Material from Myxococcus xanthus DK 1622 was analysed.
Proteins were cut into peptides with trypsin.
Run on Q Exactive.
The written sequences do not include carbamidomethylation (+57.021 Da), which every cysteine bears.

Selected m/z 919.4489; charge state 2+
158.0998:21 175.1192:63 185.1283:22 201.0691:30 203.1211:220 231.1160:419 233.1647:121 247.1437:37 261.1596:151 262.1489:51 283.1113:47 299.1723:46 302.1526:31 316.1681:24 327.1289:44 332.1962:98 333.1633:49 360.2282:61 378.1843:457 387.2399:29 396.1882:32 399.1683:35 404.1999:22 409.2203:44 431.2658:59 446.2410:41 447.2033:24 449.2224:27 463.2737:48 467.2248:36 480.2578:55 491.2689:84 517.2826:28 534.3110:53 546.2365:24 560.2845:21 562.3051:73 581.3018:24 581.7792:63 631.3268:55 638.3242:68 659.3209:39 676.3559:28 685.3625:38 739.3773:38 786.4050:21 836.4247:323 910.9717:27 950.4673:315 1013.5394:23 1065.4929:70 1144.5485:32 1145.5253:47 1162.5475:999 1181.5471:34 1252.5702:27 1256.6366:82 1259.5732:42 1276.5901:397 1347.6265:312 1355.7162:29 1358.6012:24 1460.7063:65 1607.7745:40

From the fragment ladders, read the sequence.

Converting the precursor at m/z 919.4489 (2+) to neutral mass gives 1836.883 Da.

y ladder from the C-terminus, baseline water + proton = 19.018:
y1 175.1192: +156.1014 = R
y2 262.1489: +87.0297 = S
y3 409.2203: +147.0714 = F
y4 480.2578: +71.0375 = A
y5 581.3018: +101.0440 = T
y6 638.3242: +57.0224 = G
y7 739.3773: +101.0531 = T
y8 836.4247: +97.0474 = P
y9 950.4673: +114.0426 = N
y10 1065.4929: +115.0256 = D
y11 1162.5475: +97.0546 = P
y12 1276.5901: +114.0426 = N
y13 1347.6265: +71.0364 = A
y14 1460.7063: +113.0798 = L/I
y15 1607.7745: +147.0682 = F
Remainder from the last y ion to MH+: 230.12 = a gap that may be M + V (this step gives no order)

The b ladder begins at 1.007 (a proton) and is read from the N-terminus:
b2 231.1160: +230.1087 = a gap that may be E + T, or M + V (this step gives no order)
b3 378.1843: +147.0683 = F
b4 491.2689: +113.0846 = L/I
b5 562.3051: +71.0362 = A
b6 676.3559: +114.0508 = N

That gives (230.1087 Da)FLANPDNPTGTAFSR; these steps do not settle the rest. Mass does not tell L from I, so L stands for either.

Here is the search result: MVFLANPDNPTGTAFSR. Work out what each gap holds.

MV accounts for the 230.1087 gap (calc. 230.109).
Calculated mass 1836.883 Da; observed 1836.883 Da.

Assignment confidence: 99%
Fragment matches: y1+ (175.12), y2+ (262.15), y3+ (409.22), y4+ (480.26), y5+ (581.30), y6+ (638.32), y7+ (739.38), y8+ (836.42), y9+ (950.47), y10+ (1065.49), y11+ (1162.55), y11++ (581.78), y12+ (1276.59), y13+ (1347.63), y14+ (1460.71), y15+ (1607.77), b2+ (231.12), b3+ (378.18), b4+ (491.27), b5+ (562.31), b6+ (676.36), y9-NH3++ (467.22), y11-H2O+ (1144.55), y11-NH3+ (1145.53), y12-NH3+ (1259.57), b6-NH3+ (659.32), a2+ (203.12), a4+ (463.27), a5+ (534.31), int(LA) (185.13), int(FL-CO) (233.16), int(VF) (247.14), int(FL) (261.16), int(LAN) (299.17), int(NPD) (327.13), int(FLA) (332.20), int(VFL) (360.23), int(VFLA) (431.27), int(FLAN) (446.24)